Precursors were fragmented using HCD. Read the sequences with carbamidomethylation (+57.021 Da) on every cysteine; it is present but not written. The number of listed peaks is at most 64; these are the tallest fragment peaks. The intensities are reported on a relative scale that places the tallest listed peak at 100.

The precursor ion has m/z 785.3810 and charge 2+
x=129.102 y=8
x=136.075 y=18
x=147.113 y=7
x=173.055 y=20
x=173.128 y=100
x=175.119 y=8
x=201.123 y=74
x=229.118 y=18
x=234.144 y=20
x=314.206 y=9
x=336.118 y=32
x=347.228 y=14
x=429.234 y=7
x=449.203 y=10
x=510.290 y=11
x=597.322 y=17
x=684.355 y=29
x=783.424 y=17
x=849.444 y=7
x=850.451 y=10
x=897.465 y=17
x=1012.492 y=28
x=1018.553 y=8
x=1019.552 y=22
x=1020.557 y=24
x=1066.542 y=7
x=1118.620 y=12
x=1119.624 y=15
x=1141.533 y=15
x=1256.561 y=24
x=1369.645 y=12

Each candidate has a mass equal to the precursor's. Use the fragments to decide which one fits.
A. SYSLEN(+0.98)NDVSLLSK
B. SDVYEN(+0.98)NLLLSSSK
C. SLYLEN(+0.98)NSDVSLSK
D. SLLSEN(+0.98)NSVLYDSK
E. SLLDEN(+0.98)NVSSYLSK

E = SLLDEN(+0.98)NVSSYLSK.

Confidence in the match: highly likely, 85%
Could also be: SLLDENN(+0.98)VSSYLSK | less likely, 5%
Peak annotations for the first candidate: y1-H2O+ = 129.102 | imm. Y = 136.075 | y1+ = 147.113 | a2+ = 173.128 | b2+ = 201.123 | LD internal = 229.118 | y2+ = 234.144 | b3+ = 314.206 | y3+ = 347.228 | b4+ = 429.234 | y4+ = 510.290 | y5+ = 597.322 | y6+ = 684.355 | y7+ = 783.424 | y8+ = 897.465 | y9+ = 1012.492 | y10+ = 1141.533 | y11+ = 1256.561 | y12+ = 1369.645